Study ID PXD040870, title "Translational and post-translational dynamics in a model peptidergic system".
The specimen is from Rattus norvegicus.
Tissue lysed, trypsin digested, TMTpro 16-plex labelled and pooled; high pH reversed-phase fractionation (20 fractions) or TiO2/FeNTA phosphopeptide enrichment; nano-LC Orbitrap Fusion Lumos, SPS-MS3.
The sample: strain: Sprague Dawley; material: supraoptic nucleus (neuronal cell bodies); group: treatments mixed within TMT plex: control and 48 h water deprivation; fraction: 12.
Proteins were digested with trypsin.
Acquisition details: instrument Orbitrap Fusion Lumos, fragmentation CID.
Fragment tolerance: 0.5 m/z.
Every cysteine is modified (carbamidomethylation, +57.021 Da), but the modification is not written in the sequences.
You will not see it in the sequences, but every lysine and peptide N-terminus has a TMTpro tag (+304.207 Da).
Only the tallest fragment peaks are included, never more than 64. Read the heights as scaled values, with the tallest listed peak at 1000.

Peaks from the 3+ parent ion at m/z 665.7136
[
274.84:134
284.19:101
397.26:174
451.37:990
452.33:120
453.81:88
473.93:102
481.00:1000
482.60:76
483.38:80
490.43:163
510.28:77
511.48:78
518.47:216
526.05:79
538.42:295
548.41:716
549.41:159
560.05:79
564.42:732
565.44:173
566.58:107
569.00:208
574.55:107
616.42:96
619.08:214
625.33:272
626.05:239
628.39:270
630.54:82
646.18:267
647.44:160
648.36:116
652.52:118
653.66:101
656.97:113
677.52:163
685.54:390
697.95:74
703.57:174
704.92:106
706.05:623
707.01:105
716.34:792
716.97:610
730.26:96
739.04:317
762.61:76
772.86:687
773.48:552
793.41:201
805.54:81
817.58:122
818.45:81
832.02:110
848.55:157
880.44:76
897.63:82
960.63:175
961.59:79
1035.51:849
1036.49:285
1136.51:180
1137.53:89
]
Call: DVNCLEPWLIK
Confidence: 99%
Mods: only the fixed ones
Chemical formula: C79[13C]14H149N17[15N]4O24S
Monoisotopic mass: 1994.1156 Da
Error: +1.7 ppm
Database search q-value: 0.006
Precursor neutral mass: 1994.119 Da
Peaks accounted for:
[
274.84:134 = unknown
284.19:101 = unknown
397.26:174 = unknown
451.37:990 = y1
452.33:120 = y1 iso1
453.81:88 = b5++
473.93:102 = unknown
481.00:1000 = y5++
482.60:76 = unknown
483.38:80 = unknown
490.43:163 = unknown
510.28:77 = unknown
511.48:78 = unknown
518.47:216 = b6++
526.05:79 = unknown
538.42:295 = unknown
548.41:716 = unknown
549.41:159 = unknown
560.05:79 = unknown
564.42:732 = y2
565.44:173 = y2 iso1
566.58:107 = unknown
569.00:208 = unknown
574.55:107 = unknown
616.42:96 = unknown
619.08:214 = unknown
625.33:272 = unknown
626.05:239 = unknown
628.39:270 = unknown
630.54:82 = unknown
646.18:267 = unknown
647.44:160 = unknown
648.36:116 = unknown
652.52:118 = unknown
653.66:101 = unknown
656.97:113 = unknown
677.52:163 = y3
685.54:390 = unknown
697.95:74 = unknown
703.57:174 = unknown
704.92:106 = unknown
706.05:623 = unknown
707.01:105 = unknown
716.34:792 = b9++
716.97:610 = unknown
730.26:96 = unknown
739.04:317 = y9++
762.61:76 = unknown
772.86:687 = b10++
773.48:552 = unknown
793.41:201 = b4
805.54:81 = unknown
817.58:122 = unknown
818.45:81 = unknown
832.02:110 = unknown
848.55:157 = unknown
880.44:76 = unknown
897.63:82 = unknown
960.63:175 = y5
961.59:79 = y5 iso1
1035.51:849 = b6
1036.49:285 = b6 iso1
1136.51:180 = unknown
1137.53:89 = unknown
]